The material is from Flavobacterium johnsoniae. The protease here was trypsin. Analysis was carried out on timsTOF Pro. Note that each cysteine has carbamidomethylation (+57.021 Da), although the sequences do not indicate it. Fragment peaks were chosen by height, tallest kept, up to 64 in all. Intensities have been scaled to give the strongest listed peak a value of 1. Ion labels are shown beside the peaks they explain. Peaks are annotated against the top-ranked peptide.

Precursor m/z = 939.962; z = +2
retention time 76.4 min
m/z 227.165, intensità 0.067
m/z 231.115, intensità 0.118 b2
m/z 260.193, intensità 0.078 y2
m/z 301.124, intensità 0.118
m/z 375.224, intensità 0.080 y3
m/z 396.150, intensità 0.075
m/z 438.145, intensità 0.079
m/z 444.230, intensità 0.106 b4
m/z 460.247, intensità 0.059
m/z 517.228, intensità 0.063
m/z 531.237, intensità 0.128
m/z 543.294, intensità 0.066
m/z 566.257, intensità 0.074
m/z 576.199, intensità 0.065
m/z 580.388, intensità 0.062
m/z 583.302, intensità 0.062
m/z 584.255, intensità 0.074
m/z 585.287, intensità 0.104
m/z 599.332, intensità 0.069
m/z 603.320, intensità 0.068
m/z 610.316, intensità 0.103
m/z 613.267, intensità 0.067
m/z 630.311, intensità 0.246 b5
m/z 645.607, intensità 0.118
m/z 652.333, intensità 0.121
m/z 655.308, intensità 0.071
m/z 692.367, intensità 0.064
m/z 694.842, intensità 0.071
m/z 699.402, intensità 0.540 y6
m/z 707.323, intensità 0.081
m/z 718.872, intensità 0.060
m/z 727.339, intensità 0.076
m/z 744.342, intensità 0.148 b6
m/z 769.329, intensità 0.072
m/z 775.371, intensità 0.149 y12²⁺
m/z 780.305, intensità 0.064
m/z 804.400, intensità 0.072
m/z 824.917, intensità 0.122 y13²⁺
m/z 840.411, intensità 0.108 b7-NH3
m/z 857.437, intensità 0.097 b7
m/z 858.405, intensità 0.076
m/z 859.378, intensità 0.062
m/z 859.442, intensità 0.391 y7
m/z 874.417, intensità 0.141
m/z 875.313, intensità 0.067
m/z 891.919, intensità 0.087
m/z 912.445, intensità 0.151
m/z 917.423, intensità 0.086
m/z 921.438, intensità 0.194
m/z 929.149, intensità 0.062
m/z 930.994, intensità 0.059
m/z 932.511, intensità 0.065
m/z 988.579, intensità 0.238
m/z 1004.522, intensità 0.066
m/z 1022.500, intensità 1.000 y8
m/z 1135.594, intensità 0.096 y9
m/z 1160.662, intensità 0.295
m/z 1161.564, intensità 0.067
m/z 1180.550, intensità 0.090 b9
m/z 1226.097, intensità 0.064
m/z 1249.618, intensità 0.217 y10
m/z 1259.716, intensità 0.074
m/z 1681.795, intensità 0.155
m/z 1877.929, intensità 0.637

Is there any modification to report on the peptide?
No, there is none to report.

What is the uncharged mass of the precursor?
(m/z − 1.00728) × 2 = 1877.909 Da.

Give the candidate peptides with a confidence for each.
* MVVNWNIYCPNIDLK | very strong

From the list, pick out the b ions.
b2, b4, b5, b6, b7 and b9.

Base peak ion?
The identity of the m/z 1022.500 peak is y8: the last 8 residues (YCPNIDLK), charge 1+.

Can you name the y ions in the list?
y2, y3, y6, y7, y8, y9, y10, y12 and y13.

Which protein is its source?
AsmA-like C-terminal region (SAMN05444388_101602, A0A1M5GWU3), residues 524 to 538.